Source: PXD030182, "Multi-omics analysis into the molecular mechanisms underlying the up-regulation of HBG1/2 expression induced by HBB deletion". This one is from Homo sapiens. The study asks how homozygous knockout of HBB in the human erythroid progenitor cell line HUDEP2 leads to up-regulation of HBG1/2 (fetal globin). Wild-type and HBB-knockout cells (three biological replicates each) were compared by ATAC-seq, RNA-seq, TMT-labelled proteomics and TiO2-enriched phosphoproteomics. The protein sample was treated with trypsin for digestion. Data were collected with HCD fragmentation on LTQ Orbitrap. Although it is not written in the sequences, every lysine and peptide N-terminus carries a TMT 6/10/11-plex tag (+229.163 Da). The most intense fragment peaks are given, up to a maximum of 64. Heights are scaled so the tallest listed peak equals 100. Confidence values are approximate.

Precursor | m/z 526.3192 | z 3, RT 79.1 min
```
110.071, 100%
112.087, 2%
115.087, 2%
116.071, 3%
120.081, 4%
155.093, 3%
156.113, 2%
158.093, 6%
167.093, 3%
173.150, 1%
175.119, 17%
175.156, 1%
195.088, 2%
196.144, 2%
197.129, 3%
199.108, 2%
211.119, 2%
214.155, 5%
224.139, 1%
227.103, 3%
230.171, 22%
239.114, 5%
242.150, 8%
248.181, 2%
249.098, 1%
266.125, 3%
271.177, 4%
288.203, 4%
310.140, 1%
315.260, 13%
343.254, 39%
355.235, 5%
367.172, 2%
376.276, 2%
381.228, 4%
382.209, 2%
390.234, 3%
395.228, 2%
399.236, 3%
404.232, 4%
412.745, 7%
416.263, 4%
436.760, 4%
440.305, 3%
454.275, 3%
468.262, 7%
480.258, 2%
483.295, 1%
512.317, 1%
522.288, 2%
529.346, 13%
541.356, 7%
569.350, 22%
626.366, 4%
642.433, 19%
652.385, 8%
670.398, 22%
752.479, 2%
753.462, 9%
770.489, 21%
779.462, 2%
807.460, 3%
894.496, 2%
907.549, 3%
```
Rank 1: LPETHQLLQLR 0.99
Error: +3.7 ppm
Explained intensity: 86%
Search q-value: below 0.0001
Protein: Heme A synthase COX15 (COX15, Q7KZN9)
Location: 251-261
Species: Homo sapiens
Stretches of unproven order: none
Identified fragments:
175.119: y1 +R
288.203: y2 +L
416.263: y3 +Q
529.346: y4 +L
642.433: y5 +L
770.489: y6 +Q
907.549: y7 +H
454.275: y7++
343.254: b1 +L
440.305: b2 +P
569.350: b3 +E
670.398: b4 +T
807.460: b5 +H
404.232: b5++
468.262: b6++ +Q
158.093: y1-NH3
271.177: y2-NH3
399.236: y3-NH3
512.317: y4-NH3
753.462: y6-NH3
652.385: b4-H2O
395.228: b5-H2O++
315.260: a1
541.356: a3
779.462: a5
199.108: internal PE-CO
211.119: internal TH-CO
214.155: internal QL-CO
227.103: internal PE
239.114: internal TH
242.150: internal QL
266.125: internal HQ
355.235: internal QLL
367.172: internal THQ
480.258: internal THQL
483.295: internal QLLQ
110.071: imm(H)
112.087: imm(R-NH3)
230.171: cleaved tag